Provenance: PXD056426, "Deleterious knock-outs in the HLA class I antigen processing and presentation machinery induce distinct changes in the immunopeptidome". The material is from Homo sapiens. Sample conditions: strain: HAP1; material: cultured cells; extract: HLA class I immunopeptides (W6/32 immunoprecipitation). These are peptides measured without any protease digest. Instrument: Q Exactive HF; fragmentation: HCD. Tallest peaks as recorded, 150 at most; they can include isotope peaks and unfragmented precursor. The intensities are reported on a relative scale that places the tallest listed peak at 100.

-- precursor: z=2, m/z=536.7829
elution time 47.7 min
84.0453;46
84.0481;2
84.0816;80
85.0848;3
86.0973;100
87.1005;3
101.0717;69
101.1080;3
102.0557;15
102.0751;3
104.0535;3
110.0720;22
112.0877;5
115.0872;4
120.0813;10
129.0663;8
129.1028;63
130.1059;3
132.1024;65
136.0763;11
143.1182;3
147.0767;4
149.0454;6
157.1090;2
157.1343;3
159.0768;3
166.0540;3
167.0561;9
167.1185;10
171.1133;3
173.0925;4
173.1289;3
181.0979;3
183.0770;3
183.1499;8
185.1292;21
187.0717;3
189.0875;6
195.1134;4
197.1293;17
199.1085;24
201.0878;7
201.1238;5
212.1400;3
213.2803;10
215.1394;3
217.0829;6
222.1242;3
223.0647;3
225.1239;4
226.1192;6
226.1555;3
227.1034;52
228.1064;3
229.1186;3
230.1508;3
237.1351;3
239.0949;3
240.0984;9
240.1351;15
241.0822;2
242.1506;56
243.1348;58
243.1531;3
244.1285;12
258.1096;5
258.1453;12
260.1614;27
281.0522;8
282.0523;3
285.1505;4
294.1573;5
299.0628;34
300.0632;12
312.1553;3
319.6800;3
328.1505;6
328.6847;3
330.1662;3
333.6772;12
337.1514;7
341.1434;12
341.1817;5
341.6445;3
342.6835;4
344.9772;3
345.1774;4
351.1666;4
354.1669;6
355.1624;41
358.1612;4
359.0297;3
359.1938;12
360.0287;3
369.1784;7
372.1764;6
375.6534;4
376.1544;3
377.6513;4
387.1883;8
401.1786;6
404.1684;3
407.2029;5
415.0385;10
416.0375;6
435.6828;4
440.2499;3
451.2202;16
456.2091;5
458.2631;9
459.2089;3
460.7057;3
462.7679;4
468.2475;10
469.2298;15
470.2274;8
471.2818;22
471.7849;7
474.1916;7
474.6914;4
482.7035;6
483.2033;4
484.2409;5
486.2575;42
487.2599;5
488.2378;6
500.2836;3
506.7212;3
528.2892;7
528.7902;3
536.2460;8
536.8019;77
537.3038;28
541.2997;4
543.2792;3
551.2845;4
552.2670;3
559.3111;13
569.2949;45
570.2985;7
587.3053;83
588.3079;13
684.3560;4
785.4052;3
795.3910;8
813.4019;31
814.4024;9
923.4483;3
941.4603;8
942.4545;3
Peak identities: 132.10 -> y1 +L | 260.16 -> y2 +Q | 258.15 -> b2 +KE | 387.19 -> b3 +E | 486.26 -> b4 +V | 587.31 -> b5 +T | 294.16 -> b5^2 | 684.36 -> b6 +P | 342.68 -> b6^2 | 813.40 -> b7 +E | 407.20 -> b7^2 | 941.46 -> b8 +Q | 242.15 -> y2-H2O | 243.13 -> y2-NH3 | 372.18 -> y3-NH3 | 240.14 -> b2-H2O | 369.18 -> b3-H2O | 468.25 -> b4-H2O | 469.23 -> b4-NH3 | 569.29 -> b5-H2O | 285.15 -> b5-H2O^2 | 333.68 -> b6-H2O^2 | 795.39 -> b7-H2O | 923.45 -> b8-H2O | 101.11 -> a1 | 230.15 -> a2 | 359.19 -> a3 | 458.26 -> a4 | 559.31 -> a5 | 785.41 -> a7 | 312.16 -> EVT-H2O internal | 328.15 -> TPE internal | 330.17 -> EVT internal | 337.15 -> PEQ-H2O internal | 355.16 -> PEQ internal | 358.16 -> EEV internal | 456.21 -> TPEQ internal | 459.21 -> EEVT internal | 84.05 -> imm(E-H2O) | 84.08 -> imm(K-NH3) | 86.10 -> imm(L/I) | 101.07 -> imm(Q) | 102.06 -> imm(E) | 85.08 -> imm(K-NH3) isotope | 87.10 -> imm(L/I) isotope | 102.08 -> imm(Q) isotope | 243.15 -> y2-H2O isotope | 487.26 -> b4 isotope | 570.30 -> b5-H2O isotope | 588.31 -> b5 isotope | 814.40 -> b7 isotope
Interpretation: KEEVTPEQL
Certainty: almost certain
Modified residues: none
Mass error: +6.0 ppm
Bonds covered: 7 of 8
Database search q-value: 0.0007
Precursor neutral mass: 1071.551 Da
Order taken from the database: K1-E2